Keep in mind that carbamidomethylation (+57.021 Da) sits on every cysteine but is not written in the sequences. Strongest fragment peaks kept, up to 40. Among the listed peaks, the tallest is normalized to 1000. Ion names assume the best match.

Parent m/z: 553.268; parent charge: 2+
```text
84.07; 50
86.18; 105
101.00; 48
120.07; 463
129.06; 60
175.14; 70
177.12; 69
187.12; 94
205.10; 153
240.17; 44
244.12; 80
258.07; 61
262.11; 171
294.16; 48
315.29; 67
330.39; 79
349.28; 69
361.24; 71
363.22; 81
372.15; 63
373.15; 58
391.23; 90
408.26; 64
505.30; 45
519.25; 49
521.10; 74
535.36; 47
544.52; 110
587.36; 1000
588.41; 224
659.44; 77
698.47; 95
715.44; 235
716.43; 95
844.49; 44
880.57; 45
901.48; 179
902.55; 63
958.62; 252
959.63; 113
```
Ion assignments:
* 175.14 = y1
* 361.24 = y3
* 587.36 = y5
* 294.16 = y5(2+)
* 715.44 = y6
* 901.48 = y8
* 958.62 = y9
* 205.10 = b2
* 391.23 = b4
* 519.25 = b5
* 698.47 = y6-17
* 349.28 = y6-18(2+)
* 187.12 = b2-18
* 244.12 = b3-18
* 177.12 = a2
* 363.22 = a4
* 262.11 = b3 or y2
* 544.52 = prec-18(2+)
* 588.41 = y5+i
* 716.43 = y6+i
* 902.55 = y8+i
* 959.63 = y9+i
Putative IDs: {"FGGEQPEVSR": "99%"}
Mods: none
Elemental formula: C47H72N14O17
Calculated monoisotopic mass: 1104.5200 Da
Explained intensity: 70%
Bonds covered: 6 of 9
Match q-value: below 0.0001
Protein match: Uncharacterized protein (TGME49_232780, S8F2L4)
Position in protein: 317-326
Observed mass: 1104.521 Da

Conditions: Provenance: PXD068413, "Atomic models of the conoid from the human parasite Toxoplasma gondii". Taxon: Toxoplasma gondii. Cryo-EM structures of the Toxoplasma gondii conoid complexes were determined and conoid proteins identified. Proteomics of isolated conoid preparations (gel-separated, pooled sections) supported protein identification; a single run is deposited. Digestion enzyme: trypsin. Instrument for these spectra: Orbitrap Eclipse. Fragment masses are of low resolution, good to about 0.5 m/z.